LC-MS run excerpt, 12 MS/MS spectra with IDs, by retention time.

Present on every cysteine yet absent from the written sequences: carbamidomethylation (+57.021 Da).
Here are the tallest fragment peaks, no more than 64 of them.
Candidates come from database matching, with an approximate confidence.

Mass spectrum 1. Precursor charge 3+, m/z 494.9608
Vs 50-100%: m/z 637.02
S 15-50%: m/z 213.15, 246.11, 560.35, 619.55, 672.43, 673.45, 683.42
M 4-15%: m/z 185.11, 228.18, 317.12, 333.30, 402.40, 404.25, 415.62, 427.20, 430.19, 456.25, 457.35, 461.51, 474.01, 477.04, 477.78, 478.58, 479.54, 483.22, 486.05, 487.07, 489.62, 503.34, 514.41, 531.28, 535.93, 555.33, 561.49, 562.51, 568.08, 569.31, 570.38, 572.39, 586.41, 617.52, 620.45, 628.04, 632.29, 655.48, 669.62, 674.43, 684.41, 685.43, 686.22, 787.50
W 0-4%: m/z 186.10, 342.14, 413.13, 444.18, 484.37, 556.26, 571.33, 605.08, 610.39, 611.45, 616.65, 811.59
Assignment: RALDNIKPSLEVK
Probability correct: 99%
Mass error: +2.7 ppm
Peak annotations: y6 = 672.43; b6 = 683.42; y2 = 246.11; y6 iso1 = 673.45; b11²⁺ or y11-H2O²⁺ = 619.55; b6 iso1 = 684.41; b4 = 456.25; b5 = 570.38; y9²⁺ = 514.41; b6-H2O²⁺ = 333.30; b5 iso1 = 571.33; b7 = 811.59

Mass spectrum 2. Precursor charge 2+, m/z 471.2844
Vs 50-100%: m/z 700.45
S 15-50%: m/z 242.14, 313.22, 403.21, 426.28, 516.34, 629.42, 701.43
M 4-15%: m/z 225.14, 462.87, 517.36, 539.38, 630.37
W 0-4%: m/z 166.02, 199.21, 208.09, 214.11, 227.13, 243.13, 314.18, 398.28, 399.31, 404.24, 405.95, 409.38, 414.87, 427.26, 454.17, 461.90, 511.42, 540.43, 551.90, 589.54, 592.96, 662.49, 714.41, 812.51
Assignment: IQAILPMR
Probability correct: 99%
Mass error: +1.5 ppm
Peak annotations: y6 = 700.45; b2 = 242.14; y6 iso1 = 701.43; y4 = 516.34; b3 = 313.22; y5 = 629.42; y3 = 403.21; b4 = 426.28; b2-NH3 = 225.14; b5 = 539.38; y5 iso1 = 630.37; y4 iso1 = 517.36; a4 = 398.28; b4 iso1 = 427.26; y3 iso1 = 404.24; y7²⁺ = 414.87; b5 iso1 = 540.43

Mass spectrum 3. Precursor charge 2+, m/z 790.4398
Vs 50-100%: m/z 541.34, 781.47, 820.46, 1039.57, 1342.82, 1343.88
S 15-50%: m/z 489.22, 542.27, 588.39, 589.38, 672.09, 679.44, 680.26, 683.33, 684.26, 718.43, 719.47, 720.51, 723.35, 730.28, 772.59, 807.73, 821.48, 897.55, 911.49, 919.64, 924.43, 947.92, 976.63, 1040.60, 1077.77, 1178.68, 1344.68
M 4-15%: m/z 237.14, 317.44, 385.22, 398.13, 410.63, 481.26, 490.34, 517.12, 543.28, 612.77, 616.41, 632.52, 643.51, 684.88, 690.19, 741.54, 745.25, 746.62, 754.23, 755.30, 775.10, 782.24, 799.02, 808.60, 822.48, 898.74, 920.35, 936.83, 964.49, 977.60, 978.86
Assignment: FHLAVDAGLDPIRR
Probability correct: 90%
Mass error: +1.3 ppm
Peak annotations: b10 = 1039.57; y4 = 541.34; precursor-H2O²⁺ = 781.47; b6 = 683.33; y8 = 897.55; b9 = 924.43; b10 iso1 = 1040.60; b6 iso1 = 684.26; y4 iso1 = 542.27; y8 iso1 = 898.74; b7 = 754.23; b3 = 398.13

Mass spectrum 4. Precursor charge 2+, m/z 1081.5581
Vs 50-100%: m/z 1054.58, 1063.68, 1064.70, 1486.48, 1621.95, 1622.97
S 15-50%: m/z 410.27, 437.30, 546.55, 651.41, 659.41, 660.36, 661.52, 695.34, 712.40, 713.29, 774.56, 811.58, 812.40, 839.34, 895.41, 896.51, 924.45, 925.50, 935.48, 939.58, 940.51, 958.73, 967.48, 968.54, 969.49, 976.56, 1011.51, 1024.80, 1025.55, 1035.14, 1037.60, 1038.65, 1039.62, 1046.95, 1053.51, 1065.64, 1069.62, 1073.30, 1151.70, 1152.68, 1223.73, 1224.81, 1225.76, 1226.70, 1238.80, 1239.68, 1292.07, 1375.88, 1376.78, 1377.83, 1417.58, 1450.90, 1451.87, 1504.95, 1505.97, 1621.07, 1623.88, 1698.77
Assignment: LVQAMDEHSLVQVTLHEGR
Probability correct: 99%
Mass error: +3.1 ppm
Peak annotations: y11 = 1238.80; y9 = 1038.65; y6 = 712.40; y11 iso1 = 1239.68; y13 = 1504.95; a8 = 896.51; y7 = 811.58; b11 = 1223.73; y8 = 939.58; b13 = 1450.90; y12 = 1375.88; y10 = 1151.70; y9 iso1 = 1039.62; y7 iso1 = 812.40; b9 = 1011.51; y6 iso1 = 713.29; b11 iso1 = 1224.81; y12 iso1 = 1376.78; b13 iso1 = 1451.87; b8 = 924.45; y13 iso1 = 1505.97

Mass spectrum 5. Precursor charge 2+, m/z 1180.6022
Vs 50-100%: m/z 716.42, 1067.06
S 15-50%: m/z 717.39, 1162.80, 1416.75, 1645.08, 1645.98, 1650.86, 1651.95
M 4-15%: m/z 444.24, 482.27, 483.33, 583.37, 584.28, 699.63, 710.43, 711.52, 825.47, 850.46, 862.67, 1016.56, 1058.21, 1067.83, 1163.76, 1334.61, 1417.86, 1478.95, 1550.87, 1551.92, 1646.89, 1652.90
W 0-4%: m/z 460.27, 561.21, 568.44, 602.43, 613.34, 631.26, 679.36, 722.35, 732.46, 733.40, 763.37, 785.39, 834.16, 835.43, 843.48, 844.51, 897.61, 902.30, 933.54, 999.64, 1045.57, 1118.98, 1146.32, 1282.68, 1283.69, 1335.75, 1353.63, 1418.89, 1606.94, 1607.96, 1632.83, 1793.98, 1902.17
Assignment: IDIRPDTPVAPGTPVDGAQPGMR
Probability correct: 90%
Mass error: -2.4 ppm
Peak annotations: y7 = 716.42; b16 = 1645.08; b16 iso1 = 1645.98; y17 = 1650.86; y7 iso1 = 717.39; y17 iso1 = 1651.95; b6 = 710.43; y4 = 460.27; y13 = 1282.68; y17-H2O = 1632.83; y14 = 1353.63

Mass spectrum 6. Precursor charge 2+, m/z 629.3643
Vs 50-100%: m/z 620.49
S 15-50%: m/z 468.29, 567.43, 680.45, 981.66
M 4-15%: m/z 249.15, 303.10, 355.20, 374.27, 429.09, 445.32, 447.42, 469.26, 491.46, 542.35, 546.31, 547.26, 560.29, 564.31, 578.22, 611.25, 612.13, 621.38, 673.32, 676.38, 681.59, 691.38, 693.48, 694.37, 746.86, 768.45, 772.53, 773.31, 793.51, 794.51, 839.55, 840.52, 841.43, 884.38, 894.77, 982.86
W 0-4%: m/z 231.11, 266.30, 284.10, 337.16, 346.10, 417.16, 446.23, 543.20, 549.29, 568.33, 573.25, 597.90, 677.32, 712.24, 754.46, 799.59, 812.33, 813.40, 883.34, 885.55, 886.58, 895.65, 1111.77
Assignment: EFSTILVIAHK
Probability correct: 99%
Mass error: +0.9 ppm
Peak annotations: precursor-H2O²⁺ = 620.49; y6 = 680.45; y4 = 468.29; y5 = 567.43; y9 = 981.66; y9²⁺ = 491.46; y6 iso1 = 681.59; b5-H2O = 560.29; b6-H2O = 673.32; y7 = 793.51; y4 iso1 = 469.26; a2 = 249.15; b6 = 691.38; y3 = 355.20; b7-H2O = 772.53; b5 = 578.22; y9 iso1 = 982.86; y2 = 284.10; b3-H2O = 346.10; y5 iso1 = 568.33

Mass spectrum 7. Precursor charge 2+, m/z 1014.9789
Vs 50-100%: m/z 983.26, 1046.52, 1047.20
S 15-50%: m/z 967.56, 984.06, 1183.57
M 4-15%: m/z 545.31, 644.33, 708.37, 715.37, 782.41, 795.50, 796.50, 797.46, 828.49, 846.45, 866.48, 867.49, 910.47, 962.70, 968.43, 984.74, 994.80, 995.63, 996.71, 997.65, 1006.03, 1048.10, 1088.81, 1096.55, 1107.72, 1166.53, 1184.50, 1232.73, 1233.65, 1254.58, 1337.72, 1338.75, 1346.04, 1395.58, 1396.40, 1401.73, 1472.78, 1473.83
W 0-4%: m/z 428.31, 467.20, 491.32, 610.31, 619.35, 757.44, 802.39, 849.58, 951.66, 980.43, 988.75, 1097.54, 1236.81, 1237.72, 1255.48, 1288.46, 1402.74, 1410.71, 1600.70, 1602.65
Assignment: GEALSVAFASEGQYQDTGAK
Probability correct: 99%
Mass error: -0.2 ppm
Peak annotations: y9 = 967.56; y11 = 1183.57; y12 = 1254.58; y13 = 1401.73; precursor-H2O²⁺ = 1006.03; y14 = 1472.78; y11 iso1 = 1184.50; y9 iso1 = 968.43; y10 = 1096.55; y7 = 782.41; b9-H2O = 828.49; y14 iso1 = 1473.83; y8 = 910.47; b9 = 846.45; y11-NH3 = 1166.53; y6 = 619.35; b8-H2O = 757.44; b7-H2O = 610.31; y5 = 491.32; y12 iso1 = 1255.48; b14 = 1410.71; y13 iso1 = 1402.74; y10 iso1 = 1097.54

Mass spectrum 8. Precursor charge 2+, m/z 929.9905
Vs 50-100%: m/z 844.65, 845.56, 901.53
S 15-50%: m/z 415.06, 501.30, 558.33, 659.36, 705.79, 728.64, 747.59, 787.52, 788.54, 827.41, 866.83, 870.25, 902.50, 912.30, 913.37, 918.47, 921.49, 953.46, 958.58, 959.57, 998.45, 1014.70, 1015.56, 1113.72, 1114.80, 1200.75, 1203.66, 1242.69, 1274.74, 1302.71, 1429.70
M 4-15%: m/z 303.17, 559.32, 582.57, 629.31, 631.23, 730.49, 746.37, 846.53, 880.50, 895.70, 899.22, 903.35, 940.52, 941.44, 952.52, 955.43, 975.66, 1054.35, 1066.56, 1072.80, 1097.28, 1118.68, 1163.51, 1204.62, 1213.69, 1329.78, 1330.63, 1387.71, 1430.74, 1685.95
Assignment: TMEADVVVIGGGATGAGVVR
Probability correct: 99%
Mass error: +2.5 ppm
Peak annotations: y11 = 901.53; y10 = 844.65; b10 = 1015.56; y11 iso1 = 902.50; y13 = 1113.72; y6 = 558.33; y9 = 787.52; y12 = 1014.70; b13 = 1200.75; b8-H2O or y10-NH3 = 827.41; b16 = 1429.70; y9 iso1 = 788.54; b9 = 958.58; y5 = 501.30; y13 iso1 = 1114.80; y7 = 659.36; b9-H2O = 940.52; y8 = 730.49; b6-H2O = 629.31; b7 = 746.37; b11 = 1072.80; b16 iso1 = 1430.74; y6 iso1 = 559.32

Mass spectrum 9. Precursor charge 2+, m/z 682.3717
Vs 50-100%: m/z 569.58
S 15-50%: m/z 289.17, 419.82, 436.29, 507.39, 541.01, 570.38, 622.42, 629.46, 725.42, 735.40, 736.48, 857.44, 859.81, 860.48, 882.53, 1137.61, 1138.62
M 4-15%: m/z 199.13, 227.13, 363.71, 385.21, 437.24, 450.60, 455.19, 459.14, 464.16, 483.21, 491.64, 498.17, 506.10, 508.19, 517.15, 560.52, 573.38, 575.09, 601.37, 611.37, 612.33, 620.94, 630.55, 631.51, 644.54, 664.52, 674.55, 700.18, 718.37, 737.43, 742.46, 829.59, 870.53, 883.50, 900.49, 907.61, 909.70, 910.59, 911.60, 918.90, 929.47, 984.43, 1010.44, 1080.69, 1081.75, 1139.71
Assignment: LLGPTFLDAFGGR
Probability correct: 99%
Mass error: -0.5 ppm
Peak annotations: y11²⁺ = 569.58; y7 = 735.40; y11 = 1137.61; y6 = 622.42; y10²⁺ = 541.01; y5 = 507.39; y8 = 882.53; y7 iso1 = 736.48; y3 = 289.17; b6 = 629.46; y4 = 436.29; b8 = 857.44; y7-NH3 = 718.37; b7 = 742.46; y11-H2O²⁺ = 560.52; b6-H2O = 611.37; y5 iso1 = 508.19; y8 iso1 = 883.50; y10 = 1080.69; b6 iso1 = 630.55; a6 = 601.37; a9 = 900.49; a2 = 199.13; b2 = 227.13; a8 = 829.59

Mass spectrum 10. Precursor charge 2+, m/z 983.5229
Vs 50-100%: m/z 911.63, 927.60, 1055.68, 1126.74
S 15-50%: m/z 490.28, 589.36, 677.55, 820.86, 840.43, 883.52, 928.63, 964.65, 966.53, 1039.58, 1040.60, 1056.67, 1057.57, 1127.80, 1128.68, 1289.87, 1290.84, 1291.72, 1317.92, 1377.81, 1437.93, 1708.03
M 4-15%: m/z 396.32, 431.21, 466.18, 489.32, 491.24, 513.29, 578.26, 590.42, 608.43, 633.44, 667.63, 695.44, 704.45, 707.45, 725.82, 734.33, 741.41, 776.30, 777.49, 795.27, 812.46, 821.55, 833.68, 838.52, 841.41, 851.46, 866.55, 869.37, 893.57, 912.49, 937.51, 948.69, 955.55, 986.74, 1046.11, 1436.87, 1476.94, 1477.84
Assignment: VGMELFYAAGPQIVTELK
Probability correct: 90%
Mass error: +1.6 ppm
Peak annotations: y10 = 1055.68; b8 = 911.63; y8 = 927.60; y11 = 1126.74; y10 iso1 = 1056.67; y12 = 1289.87; y11 iso1 = 1127.80; b10 = 1039.58; b7 = 840.43; y8 iso1 = 928.63; y12 iso1 = 1290.84; a8 = 883.52; y4 = 490.28; b6 = 677.55; y5 = 589.36; b10 iso1 = 1040.60; b13 = 1377.81; y13 = 1436.87; b14 = 1476.94; b8 iso1 = 912.49; a7 = 812.46; b14 iso1 = 1477.84; b8-H2O = 893.57; y5 iso1 = 590.42; b7 iso1 = 841.41

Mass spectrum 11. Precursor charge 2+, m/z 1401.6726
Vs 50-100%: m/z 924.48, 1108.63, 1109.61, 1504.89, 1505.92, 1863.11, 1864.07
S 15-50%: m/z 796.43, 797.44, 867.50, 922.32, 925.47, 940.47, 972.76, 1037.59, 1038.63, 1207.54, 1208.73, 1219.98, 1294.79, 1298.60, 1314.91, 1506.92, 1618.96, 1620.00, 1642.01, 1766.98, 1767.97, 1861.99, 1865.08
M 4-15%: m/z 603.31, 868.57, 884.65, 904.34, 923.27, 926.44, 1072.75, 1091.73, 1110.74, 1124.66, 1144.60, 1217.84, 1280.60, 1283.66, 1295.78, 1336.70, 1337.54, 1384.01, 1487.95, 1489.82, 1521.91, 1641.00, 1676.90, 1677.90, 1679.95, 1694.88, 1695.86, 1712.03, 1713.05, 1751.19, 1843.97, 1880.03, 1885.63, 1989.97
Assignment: SSPM[+15.9949]GSVDYPFNPLSVALGAGCSFVAR
Probability correct: 90%
Mass error: +5.5 ppm
Peak annotations: y18 iso1 = 1864.07; y9 = 924.48; y11 = 1108.63; y18 = 1863.11; y15 = 1504.89; y11 iso1 = 1109.61; y25²⁺ = 1314.91; y7 = 796.43; y10 = 1037.59; y9 iso1 = 925.47; b12 = 1298.60; y16 iso1 = 1620.00; b18-NH3 = 1861.99; y13 = 1294.79; b9 = 940.47; y8 = 867.50; y16 = 1618.96; y10 iso1 = 1038.63; b12-H2O = 1280.60; b20-NH3 = 1989.97; b16-NH3 = 1677.90; y8 iso1 = 868.57; y13 iso1 = 1295.78; b16-H2O = 1676.90; b16 iso1 = 1695.86; b16 = 1694.88

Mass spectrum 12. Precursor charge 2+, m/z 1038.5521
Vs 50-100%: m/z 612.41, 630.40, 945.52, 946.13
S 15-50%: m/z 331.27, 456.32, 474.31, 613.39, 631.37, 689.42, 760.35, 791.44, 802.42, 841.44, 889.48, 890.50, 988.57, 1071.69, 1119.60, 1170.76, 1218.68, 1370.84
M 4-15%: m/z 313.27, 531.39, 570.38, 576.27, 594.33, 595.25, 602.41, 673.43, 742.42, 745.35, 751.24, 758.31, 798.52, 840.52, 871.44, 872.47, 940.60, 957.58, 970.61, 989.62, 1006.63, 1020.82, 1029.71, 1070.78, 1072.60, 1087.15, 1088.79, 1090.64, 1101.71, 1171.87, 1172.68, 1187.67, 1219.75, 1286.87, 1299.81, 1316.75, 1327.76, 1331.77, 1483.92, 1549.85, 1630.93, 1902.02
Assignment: AGADIVLTYWAIEAAGWLR
Probability correct: 90%
Mass error: +2.7 ppm
Peak annotations: a7 = 612.41; y3-H2O = 456.32; y3 = 474.31; y7 = 802.42; precursor-H2O²⁺ = 1029.71; b18 = 1902.02; y5 = 602.41; y4 = 531.39; y6 = 673.43; b10 = 1090.64; y13 = 1549.85; y14-H2O = 1630.93

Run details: The sample was sourced from Cutibacterium granulosum DSM 20700. Proteins were cut into peptides with trypsin. How were the spectra acquired? On Orbitrap Fusion Lumos, using CID. Expect fragment mass errors of up to 0.5 m/z.